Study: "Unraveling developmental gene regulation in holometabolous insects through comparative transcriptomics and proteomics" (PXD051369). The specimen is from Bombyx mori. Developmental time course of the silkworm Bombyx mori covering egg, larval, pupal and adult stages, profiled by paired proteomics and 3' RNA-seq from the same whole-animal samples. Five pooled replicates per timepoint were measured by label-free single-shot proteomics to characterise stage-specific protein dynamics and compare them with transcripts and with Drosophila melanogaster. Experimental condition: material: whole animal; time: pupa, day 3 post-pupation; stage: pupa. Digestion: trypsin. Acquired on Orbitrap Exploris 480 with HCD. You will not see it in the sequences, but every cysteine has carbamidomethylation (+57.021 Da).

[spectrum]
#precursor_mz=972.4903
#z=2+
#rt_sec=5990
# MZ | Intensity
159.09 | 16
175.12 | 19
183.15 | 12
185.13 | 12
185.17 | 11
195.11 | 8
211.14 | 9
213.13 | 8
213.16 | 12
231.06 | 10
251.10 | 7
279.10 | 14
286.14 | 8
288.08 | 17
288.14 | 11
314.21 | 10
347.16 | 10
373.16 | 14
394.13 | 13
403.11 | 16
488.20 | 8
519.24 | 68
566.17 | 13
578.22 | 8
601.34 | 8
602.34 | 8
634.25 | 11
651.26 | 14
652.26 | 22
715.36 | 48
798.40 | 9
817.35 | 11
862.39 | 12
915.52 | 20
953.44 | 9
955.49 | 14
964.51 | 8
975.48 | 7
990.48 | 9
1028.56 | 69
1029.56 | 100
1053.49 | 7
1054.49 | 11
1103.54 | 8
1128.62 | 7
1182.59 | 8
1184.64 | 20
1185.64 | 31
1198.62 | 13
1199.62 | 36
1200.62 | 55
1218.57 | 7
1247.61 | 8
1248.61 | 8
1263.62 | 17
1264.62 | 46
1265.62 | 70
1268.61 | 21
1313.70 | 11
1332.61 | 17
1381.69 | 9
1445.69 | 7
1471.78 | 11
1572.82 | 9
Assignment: (ac)-AVCTGTQGVPAGSIEWIR
Chance of being right: 40%
Neutral mass: 1942.966 Da
Peak assignments: immonium W at 159.09; y1 at 175.12; a2 at 185.13; b2-H2O at 195.11; b2 at 213.13; b3 at 373.16; b8 at 817.35; y9 at 1028.56; y11 at 1184.64